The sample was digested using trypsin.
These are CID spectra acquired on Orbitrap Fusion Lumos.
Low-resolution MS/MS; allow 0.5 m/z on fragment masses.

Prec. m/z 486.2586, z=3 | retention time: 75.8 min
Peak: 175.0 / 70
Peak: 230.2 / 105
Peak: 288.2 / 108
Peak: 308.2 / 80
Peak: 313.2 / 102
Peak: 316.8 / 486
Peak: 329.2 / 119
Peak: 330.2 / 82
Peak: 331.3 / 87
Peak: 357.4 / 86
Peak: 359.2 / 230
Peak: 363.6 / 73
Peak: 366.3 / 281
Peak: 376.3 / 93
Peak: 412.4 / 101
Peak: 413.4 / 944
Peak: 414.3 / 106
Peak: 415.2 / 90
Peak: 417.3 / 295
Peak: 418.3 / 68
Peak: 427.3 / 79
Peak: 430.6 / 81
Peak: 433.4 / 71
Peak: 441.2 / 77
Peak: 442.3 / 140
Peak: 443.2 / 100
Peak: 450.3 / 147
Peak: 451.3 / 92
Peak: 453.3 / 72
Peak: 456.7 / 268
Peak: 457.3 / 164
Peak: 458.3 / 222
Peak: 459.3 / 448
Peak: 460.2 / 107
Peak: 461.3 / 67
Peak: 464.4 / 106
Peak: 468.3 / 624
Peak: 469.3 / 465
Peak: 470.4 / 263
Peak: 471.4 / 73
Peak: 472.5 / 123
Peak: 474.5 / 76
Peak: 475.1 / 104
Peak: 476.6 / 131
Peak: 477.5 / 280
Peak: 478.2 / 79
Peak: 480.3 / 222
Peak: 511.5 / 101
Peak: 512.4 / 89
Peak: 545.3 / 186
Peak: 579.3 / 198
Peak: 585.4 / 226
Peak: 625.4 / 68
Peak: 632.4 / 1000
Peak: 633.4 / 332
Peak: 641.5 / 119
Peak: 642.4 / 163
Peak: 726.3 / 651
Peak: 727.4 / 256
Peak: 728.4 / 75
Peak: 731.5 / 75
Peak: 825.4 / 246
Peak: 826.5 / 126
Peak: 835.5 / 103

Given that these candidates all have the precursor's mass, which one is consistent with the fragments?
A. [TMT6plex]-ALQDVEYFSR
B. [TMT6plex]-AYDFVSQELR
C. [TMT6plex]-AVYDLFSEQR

Option: B; peptide: [TMT6plex]-AYDFVSQELR. Matched b and y ions per candidate: 3 for A, 12 for B and 1 for C.

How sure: 99%
Interpreted peaks: 175.0 (y1); 288.2 (y2); 417.3 (y3); 545.3 (y4); 632.4 (y5); 316.8 (y5^2); 731.5 (y6); 366.3 (y6^2); 464.4 (b2); 579.3 (b3); 726.3 (b4); 825.4 (b5); 413.4 (b5^2); 456.7 (b6^2); 585.4 (b8^2); 480.3 (parent-H2O^3); 418.3 (y3 M+1); 633.4 (y5 M+1); 727.4 (b4 M+1); 826.5 (b5 M+1)